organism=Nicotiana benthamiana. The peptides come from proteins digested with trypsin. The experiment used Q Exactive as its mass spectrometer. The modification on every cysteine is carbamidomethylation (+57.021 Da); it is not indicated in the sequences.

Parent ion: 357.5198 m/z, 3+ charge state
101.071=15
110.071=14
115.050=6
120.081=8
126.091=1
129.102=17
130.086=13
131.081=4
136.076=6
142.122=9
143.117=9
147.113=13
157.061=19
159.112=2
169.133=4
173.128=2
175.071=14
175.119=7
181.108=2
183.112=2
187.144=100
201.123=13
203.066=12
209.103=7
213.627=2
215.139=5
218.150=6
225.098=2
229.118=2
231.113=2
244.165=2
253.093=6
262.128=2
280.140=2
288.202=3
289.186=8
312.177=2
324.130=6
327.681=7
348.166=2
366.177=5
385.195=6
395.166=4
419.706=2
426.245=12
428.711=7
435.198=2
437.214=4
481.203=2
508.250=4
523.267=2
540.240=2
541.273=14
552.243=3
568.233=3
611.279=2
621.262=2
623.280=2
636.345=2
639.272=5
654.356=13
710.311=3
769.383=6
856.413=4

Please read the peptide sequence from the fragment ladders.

Precursor m/z 357.5198, charge 3+, neutral mass 1069.538 Da.

y series, reading in from the C-terminus, initial value water plus a proton (19.018):
y1 147.113: +128.095 = K
y2 218.150: +71.037 = A
y3 289.186: +71.036 = A
y4 426.245: +137.059 = H
y5 541.273: +115.028 = D
y6 654.356: +113.083 = L/I
y7 769.383: +115.027 = D
y8 856.413: +87.030 = S
The whole peptide (MH+) lies 214.13 above the last y ion, matching tentatively L/I + T, order unknown

Together the steps give (214.13 Da)SDLDHAAK, with each open stretch written as its mass. Read L as L or I.

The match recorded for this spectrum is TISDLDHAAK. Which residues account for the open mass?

TI accounts for the 214.13 gap (calc. 214.132).
Total: 1069.540 Da calculated, 1069.538 Da from the precursor.

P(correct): 99%
Marked peaks:
* 187.144 = a2
* 129.102 = y1-H2O
* 541.273 = y5
* 110.071 = imm. H
* 175.071 = internal-SD-CO
* 201.123 = y2-NH3
* 147.113 = y1
* 654.356 = y6
* 130.086 = y1-NH3
* 426.245 = y4
* 203.066 = internal-SD
* 289.186 = y3
* 428.711 = y8++
* 327.681 = y6++
* 209.103 = internal-HA
* 769.383 = y7
* 324.130 = internal-DHA
* 385.195 = y7++
* 253.093 = internal-DH
* 218.150 = y2
* 215.139 = b2
* 366.177 = internal-LDH
* 437.214 = internal-LDHA
* 856.413 = y8
* 395.166 = internal-DHAA
* 419.706 = y8-H2O++
* 229.118 = internal-DL
* 225.098 = internal-DH-CO
* 523.267 = y5-H2O
* 280.140 = internal-HAA
* 636.345 = y6-H2O
* 481.203 = internal-DLDH
* 181.108 = internal-HA-CO
* 213.627 = y4++